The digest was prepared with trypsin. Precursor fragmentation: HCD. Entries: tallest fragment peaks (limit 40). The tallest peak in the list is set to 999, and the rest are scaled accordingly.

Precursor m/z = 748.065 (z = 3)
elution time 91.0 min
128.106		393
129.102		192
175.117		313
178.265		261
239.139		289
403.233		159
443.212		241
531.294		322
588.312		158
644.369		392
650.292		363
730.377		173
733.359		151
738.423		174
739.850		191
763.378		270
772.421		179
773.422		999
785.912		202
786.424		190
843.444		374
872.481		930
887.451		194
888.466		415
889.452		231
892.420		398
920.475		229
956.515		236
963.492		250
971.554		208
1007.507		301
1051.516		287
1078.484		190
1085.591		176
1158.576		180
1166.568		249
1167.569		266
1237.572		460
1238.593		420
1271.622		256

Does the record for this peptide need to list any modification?
No.

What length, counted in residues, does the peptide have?
A total of 19 residues.

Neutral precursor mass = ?
2241.173 Da = 3 × (m/z − 1.00728).

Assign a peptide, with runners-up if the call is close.
IKEETELIEGEVVEIQIDR
Conf.: good, 95%
Alternatives: IKEETEIIEGEVVEIQIDR - speculative, 5%

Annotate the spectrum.
| m/z | ion |
|---|---|
| 175.117 | y1 |
| 403.233 | y3 |
| 531.294 | y4 |
| 644.369 | y5 |
| 773.422 | y6 |
| 843.444 | b7 |
| 872.481 | y7 |
| 920.475 | b16 2+ |
| 956.515 | b8 |
| 971.554 | y8 |
| 1085.591 | b9 |
| 1271.622 | b11 |

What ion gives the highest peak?
Identity of m/z 773.422: y6 - the last 6 residues (EIQIDR), charge 1+.

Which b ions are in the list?
b7, b8, b9, b11 and b16.

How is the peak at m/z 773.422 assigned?
m/z 773.422 is y6: the last 6 residues (EIQIDR), charge 1+.